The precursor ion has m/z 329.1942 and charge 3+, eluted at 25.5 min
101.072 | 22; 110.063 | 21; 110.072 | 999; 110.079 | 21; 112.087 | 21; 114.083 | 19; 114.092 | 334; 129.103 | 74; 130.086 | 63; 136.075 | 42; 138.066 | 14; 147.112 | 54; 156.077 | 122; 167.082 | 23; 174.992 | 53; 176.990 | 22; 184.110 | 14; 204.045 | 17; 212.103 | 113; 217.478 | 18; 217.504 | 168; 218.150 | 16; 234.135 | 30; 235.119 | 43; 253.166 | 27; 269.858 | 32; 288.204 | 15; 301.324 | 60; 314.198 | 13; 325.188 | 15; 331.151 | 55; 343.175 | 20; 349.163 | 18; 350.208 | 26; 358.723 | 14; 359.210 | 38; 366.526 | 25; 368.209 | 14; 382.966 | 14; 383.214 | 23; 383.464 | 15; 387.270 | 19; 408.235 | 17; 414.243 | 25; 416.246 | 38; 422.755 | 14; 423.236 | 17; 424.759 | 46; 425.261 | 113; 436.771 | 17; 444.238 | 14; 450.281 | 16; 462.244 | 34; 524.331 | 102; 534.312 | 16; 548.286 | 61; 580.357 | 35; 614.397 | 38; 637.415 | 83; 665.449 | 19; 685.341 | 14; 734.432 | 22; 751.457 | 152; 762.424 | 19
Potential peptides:
  HPNIVRLH - firm
Backbone bonds with an ion: 7 of 7
Neutral mass: 984.561 Da
Order not fixed by the main ion series: none
Identified fragments: 110.072 (imm(H)), 112.087 (imm(R-NH3)), 138.066 (y1-H2O+), 156.077 (y1+), 184.110 (internal PN-CO), 212.103 (internal PN), 235.119 (b2+), 325.188 (internal PNI), 331.151 (b3-H2O+), 349.163 (b3+), 350.208 (b6-H2O++), 359.210 (b6++), 408.235 (y3-NH3+), 416.246 (y7-NH3++), 424.759 (y7++), 425.261 (y3+), 444.238 (b4-H2O+), 462.244 (b4+), 524.331 (y4+), 580.357 (internal PNIVR), 637.415 (y5+), 734.432 (y6-NH3+), 751.457 (y6+)

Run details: Species sampled: Mus musculus. Recorded for this sample: strain: C57BL/10J; extract: SDS lysate, MED FASP LysC and trypsin digest. The peptides result from digestion with trypsin. The instrument was Q Exactive HF, and the fragmentation method was HCD.